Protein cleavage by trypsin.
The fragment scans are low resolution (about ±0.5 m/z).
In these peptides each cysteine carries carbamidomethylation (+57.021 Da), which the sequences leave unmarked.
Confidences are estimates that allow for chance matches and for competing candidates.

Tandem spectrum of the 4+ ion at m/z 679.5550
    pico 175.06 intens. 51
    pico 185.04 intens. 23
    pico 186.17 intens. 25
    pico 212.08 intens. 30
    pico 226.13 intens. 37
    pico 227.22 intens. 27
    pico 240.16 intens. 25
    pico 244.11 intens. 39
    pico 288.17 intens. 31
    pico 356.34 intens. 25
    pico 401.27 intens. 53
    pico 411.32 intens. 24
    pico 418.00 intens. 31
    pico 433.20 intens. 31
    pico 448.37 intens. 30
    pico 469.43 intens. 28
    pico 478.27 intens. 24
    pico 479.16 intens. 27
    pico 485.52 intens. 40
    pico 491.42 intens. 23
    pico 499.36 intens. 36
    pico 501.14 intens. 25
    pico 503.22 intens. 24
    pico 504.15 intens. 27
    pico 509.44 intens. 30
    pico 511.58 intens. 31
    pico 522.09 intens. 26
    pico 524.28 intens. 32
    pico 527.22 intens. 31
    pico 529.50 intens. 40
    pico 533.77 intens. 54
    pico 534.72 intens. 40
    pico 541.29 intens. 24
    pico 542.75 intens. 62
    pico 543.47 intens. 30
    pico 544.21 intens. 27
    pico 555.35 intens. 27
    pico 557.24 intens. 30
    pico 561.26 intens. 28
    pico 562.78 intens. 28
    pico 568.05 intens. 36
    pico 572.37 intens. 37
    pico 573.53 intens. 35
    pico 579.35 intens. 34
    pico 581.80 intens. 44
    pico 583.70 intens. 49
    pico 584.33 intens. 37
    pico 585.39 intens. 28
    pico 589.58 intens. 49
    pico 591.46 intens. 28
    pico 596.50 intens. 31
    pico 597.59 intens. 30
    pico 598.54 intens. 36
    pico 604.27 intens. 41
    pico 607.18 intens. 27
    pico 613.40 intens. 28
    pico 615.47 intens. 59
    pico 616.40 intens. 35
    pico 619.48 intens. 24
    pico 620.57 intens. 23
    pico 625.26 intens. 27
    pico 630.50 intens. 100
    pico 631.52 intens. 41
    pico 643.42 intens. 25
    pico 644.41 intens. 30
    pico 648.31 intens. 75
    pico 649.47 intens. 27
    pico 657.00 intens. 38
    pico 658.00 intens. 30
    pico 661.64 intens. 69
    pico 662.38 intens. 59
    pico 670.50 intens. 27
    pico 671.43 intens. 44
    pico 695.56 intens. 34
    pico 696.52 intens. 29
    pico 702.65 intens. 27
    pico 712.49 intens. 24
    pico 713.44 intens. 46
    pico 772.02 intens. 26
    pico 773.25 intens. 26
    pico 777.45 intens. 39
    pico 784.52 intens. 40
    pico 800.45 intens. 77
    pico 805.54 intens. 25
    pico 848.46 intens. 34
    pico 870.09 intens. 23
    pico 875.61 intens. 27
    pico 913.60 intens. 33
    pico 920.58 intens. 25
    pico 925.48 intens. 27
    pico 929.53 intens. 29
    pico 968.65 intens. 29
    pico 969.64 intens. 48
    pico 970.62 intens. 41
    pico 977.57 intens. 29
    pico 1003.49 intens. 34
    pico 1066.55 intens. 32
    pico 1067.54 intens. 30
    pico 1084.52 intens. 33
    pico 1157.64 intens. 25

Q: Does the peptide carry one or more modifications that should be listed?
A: Yes. To be listed: oxidation on M7 and oxidation on M18.

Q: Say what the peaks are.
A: 175.06 is y1+ +R, 288.17 is y2+ +I, 401.27 is y3+ +I, 529.50 is y4+ +Q, 630.50 is y5+ +T, 777.45 is y6+ +M(ox), 848.46 is y7+ +A, 977.57 is y8+ +E, 557.24 is b5+, 485.52 is b8++ +HM(ox)Q, 1084.52 is b9+ +D, 542.75 is b9++, 591.46 is b10++ +P, 648.31 is b11++ +N, 712.49 is b12++ +Q, 805.54 is b14++ +AD, 870.09 is b15++ +E, 613.40 is y5-NH3+, 240.16 is b2-H2O+, 925.48 is b16-H2O++, 631.52 is y5+ iso1

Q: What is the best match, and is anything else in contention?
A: EKDSPHM(ox)QDPNQADEEAM(ox)TQIIR
Estimated probability: 0.99

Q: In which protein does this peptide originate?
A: Nuclear transcription factor Y subunit alpha (Nfya, P23708), residues 322 to 344.

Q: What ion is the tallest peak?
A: m/z 630.50, ion y5+, the last 5 residues (TQIIR), charge 1+.